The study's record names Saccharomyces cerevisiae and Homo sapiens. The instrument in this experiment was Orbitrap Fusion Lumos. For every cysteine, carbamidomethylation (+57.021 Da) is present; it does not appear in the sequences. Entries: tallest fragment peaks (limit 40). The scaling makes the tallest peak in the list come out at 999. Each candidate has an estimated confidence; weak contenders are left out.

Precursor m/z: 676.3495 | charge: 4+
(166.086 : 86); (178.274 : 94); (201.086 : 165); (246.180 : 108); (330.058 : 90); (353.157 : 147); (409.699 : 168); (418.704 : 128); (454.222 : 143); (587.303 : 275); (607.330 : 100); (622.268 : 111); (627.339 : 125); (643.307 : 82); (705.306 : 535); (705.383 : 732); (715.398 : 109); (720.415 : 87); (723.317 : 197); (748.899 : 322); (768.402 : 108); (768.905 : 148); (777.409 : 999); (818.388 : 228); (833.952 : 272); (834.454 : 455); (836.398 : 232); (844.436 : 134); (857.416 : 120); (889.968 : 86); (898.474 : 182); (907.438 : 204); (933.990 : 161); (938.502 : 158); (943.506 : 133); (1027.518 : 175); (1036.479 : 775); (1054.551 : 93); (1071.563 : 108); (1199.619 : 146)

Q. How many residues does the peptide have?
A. 24 residues.

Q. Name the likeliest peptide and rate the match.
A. RIS[Phospho]NATIAEIGSPLQQVEKPDEVK, probability 0.99

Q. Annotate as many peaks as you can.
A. 201.086: int. AE, 246.180: y2, 353.157: b6-H2O++, 409.699: b7-H2O++, 418.704: b7++, 454.222: b8++, 587.303: y5, 622.268: b5, 705.306: b6-H2O, 705.383: y12++, 715.398: y6, 723.317: b6, 748.899: y13++, 768.402: y14-H2O++, 768.905: y14-H2O++ isotope, 777.409: y14++, 818.388: b7-H2O, 833.952: y15++, 834.454: y15++ isotope, 836.398: b7, 844.436: y7, 889.968: y16-NH3++, 898.474: y16++, 907.438: b8, 933.990: y17++, 938.502: b9-H3PO4, 943.506: y8, 1036.479: b9, 1071.563: y9, 1199.619: y10

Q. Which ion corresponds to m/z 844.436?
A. m/z: 844.436 | Ion: y7 | Description: the last 7 residues (EKPDEVK), charge 1+

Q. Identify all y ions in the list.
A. y2, y5, y6, y7, y8, y9, y10, y12, y13, y14, y15, y16 and y17.